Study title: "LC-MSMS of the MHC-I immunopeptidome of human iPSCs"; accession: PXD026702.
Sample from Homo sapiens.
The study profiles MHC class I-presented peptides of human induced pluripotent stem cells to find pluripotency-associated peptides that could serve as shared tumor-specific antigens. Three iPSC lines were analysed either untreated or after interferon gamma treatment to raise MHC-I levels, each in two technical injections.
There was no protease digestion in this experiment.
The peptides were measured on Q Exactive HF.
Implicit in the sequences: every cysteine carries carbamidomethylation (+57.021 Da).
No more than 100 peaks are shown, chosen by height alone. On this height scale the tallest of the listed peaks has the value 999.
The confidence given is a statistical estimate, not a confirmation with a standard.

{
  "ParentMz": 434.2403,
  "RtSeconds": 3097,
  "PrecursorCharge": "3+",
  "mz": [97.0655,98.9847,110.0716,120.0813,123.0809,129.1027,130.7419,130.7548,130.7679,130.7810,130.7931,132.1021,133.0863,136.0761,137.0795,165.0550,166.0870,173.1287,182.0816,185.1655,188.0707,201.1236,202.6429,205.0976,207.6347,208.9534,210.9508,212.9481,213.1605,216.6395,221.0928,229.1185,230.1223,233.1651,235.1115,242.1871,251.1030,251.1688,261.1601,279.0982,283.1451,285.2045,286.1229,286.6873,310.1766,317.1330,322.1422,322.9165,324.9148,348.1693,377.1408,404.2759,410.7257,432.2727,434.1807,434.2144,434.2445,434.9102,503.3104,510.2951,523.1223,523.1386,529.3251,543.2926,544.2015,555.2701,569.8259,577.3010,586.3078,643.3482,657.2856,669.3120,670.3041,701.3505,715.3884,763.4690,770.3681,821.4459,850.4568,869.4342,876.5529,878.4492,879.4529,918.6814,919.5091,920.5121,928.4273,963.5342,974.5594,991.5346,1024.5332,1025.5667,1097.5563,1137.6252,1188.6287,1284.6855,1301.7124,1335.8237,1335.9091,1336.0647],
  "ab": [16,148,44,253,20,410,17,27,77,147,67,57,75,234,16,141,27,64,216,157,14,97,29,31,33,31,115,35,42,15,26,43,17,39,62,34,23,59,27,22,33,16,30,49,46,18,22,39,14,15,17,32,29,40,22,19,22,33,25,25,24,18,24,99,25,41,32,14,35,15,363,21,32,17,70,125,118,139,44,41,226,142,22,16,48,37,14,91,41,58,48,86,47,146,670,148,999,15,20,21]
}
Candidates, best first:
- RKFPADYIKY, 99%
Calculated mass: 1299.6976 Da; Error: +1.2 ppm; Matched intensity: 17%; Backbone bonds with an ion: 8 of 9; Source protein: Probable helicase senataxin (SETX, Q7Z333); Location: 1778-1787; Organism: Homo sapiens; Order taken from the database: R1-K2
Peak labels:
120.0813 → Imm-F
136.0761 → Imm-Y
182.0816 → y_1
878.4492 → b_7
715.3884 → b_6
991.5346 → b_8
310.1766 → y_2
850.4568 → a_7
869.4342 → y_7
432.2727 → b_3
207.6347 → b_3-H2O^2
404.2759 → a_3
529.3251 → b_4
879.4529 → b_7 M+1
701.3505 → y_5
137.0795 → Imm-Y M+1
285.2045 → b_2
216.6395 → b_3^2